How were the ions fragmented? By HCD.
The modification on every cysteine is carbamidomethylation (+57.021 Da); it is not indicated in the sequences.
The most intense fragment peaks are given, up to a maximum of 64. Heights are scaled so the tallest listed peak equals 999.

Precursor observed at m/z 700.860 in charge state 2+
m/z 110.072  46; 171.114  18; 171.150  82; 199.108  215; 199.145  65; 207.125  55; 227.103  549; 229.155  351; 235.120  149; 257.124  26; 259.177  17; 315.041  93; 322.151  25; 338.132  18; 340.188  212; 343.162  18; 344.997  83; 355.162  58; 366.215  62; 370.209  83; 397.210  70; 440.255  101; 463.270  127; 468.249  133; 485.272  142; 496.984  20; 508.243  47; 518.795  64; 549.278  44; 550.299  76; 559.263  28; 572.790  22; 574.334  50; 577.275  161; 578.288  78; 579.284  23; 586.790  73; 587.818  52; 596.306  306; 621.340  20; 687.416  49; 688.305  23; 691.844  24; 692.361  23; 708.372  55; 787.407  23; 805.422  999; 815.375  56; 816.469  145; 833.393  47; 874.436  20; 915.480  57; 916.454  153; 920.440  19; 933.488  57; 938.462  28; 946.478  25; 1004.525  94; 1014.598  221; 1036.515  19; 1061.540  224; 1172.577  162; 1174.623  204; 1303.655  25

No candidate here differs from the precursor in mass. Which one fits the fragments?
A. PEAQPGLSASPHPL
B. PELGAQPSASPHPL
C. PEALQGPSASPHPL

Choice B (PELGAQPSASPHPL). Compare the matched b and y ions: 13 for A, 21 for B and 15 for C.

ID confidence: high
Assigned peaks:
110.072: imm. H
171.114: int LG
199.108: a2
207.125: int PH-28
227.103: b2
229.155: y2
235.120: int PH
257.124: int GAQ
322.151: int SPH
340.188: b3
343.162: int PSAS
366.215: y3
370.209: int LGAQ
397.210: b4
440.255: a5
463.270: y4
468.249: b5
550.299: y5
577.275: int PSASPH
578.288: b6-18
579.284: b6-17
586.790: b12(2+)
587.818: y12(2+)
596.306: b6
621.340: y6
692.361: precursor-17(2+)
708.372: y7
787.407: y8-18
805.422: y8
915.480: y9-18
916.454: y9-17
920.440: b10-18
933.488: y9
938.462: b10
1004.525: y10
1061.540: y11
1172.577: b12
1174.623: y12
1303.655: y13